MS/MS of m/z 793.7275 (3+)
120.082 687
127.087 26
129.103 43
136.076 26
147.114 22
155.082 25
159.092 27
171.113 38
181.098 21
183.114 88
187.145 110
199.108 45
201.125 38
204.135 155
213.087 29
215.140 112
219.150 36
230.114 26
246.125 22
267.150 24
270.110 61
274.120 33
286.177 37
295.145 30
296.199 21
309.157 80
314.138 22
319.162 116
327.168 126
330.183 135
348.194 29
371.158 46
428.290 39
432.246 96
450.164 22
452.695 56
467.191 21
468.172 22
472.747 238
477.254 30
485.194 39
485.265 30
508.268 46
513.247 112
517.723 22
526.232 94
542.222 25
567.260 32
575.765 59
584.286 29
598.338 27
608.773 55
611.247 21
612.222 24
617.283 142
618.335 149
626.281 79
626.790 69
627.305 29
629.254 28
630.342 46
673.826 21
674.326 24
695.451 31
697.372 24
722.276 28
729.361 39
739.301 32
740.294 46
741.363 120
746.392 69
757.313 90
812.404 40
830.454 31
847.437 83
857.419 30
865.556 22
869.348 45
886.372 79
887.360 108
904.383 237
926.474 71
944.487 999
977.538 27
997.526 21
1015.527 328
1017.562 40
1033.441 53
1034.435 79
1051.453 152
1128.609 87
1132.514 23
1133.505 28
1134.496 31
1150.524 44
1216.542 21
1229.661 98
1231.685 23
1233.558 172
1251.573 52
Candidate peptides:
* GPDTNGSQFFVTLAPTQWLDGK (near certain)
Calculated monoisotopic mass: 2378.1543 Da; Share of listed intensity explained: 81%; Backbone bonds with an ion: 19 of 21; Protein match: Peptidyl-prolyl cis-trans isomerase-like 1 (PPIL1, Q9Y3C6); Observed mass: 2378.161 Da
Ion assignments: y8 = 944.49; F immonium = 120.08; y9 = 1015.53; y8(2+) = 472.75; b9 = 904.38; b12-H2O = 1233.56; y2 = 204.14; b10 = 1051.45; y5 = 618.34; int FVT-H2O = 330.18; int PTQ = 327.17; int PTQWLD = 741.36; y3 = 319.16; int PTQW = 513.25; int TL = 215.14; int TL-CO = 187.15; b9-NH3 = 887.36; y11 = 1229.66; y4 = 432.25; b8 = 757.31; int VT-H2O = 183.11; y10 = 1128.61; y7 = 847.44; int PTQ-H2O = 309.16; b10-NH3 = 1034.44; b9-H2O = 886.37; y8-H2O = 926.47; y6 = 746.39; b3 = 270.11; b10-H2O = 1033.44; b12 = 1251.57; b4 = 371.16; y9(2+) = 508.27; b8-NH3 = 740.29; int PT = 199.11; b11 = 1150.52; y1-H2O = 129.10; y6-NH3 = 729.36; int VT = 201.13; int PT-CO = 171.11; int TLA = 286.18; b8-H2O = 739.30; int FF = 295.15; int FVT = 348.19; int PD = 213.09; b7 = 629.25; b11-NH3 = 1133.51; W immonium = 159.09; a2 = 127.09; int TQ = 230.11; b6 = 542.22; b2 = 155.08; int FF-CO = 267.15; b7-NH3 = 612.22; b11-H2O = 1132.51; b5-NH3 = 468.17; int PDT = 314.14; y1 = 147.11; b7-H2O = 611.25; int PT-H2O = 181.10; y9-H2O = 997.53; b5-H2O = 467.19

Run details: The sample material stems from Homo sapiens. The fragments were produced by HCD.